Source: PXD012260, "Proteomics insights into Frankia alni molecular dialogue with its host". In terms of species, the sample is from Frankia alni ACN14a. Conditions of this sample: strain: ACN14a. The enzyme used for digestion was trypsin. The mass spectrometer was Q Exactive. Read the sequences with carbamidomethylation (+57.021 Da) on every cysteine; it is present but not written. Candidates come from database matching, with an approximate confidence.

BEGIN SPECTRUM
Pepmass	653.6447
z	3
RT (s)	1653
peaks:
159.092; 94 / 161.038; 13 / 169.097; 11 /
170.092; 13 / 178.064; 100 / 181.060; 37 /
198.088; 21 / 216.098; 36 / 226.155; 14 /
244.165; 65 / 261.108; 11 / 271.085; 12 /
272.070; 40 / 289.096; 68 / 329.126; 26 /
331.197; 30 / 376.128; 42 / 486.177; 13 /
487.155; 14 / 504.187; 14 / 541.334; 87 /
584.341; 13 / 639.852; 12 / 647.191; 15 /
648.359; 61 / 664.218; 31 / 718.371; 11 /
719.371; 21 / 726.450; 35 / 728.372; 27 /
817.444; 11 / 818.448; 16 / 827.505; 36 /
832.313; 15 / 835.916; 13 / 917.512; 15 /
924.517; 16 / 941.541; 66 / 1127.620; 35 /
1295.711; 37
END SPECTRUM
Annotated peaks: y2 at 244.17 | y3 at 331.20 | y5 at 541.33 | y7 at 726.45 | y8 at 827.51 | y9 at 941.54 | y10 at 1127.62 | y12 at 1295.71 | y12++ at 648.36 | y13++ at 728.37 | y15++ at 835.92 | b2 at 289.10 | b3 at 376.13 | b4 at 504.19 | b5 at 664.22 | b7 at 832.31 | y2-H2O at 226.16 | y9-NH3 at 924.52 | y12-NH3++ at 639.85 | y13-H2O++ at 719.37 | b2-H2O at 271.09 | b2-NH3 at 272.07 | b4-H2O at 486.18 | b4-NH3 at 487.16 | b5-NH3 at 647.19 | internal PA at 169.10 | internal QS-H2O at 198.09 | internal QS at 216.10 | internal CPA at 329.13 | Imm-W at 159.09
Candidate peptides: {"CQSQCPAWNTGKPLSPK": "confident, 99%"}
Modifications: only the fixed ones | Elemental formula: C83H131N25O26S2 | Calculated mass: 1957.9139 Da | Mass error: -0.8 ppm | Intensity explained: 81% | Bonds covered: 11 of 16 | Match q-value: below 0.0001 | Source protein: 4Fe-4S ferredoxin-type domain-containing protein (FRAAL6636, Q0RBC7) | Location: 293-309 | Species: Frankia alni | Observed mass: 1957.912 Da | Residues whose order the peaks leave open: C1-Q2, P6-A7, G11-K12, P13-L14, P16-K17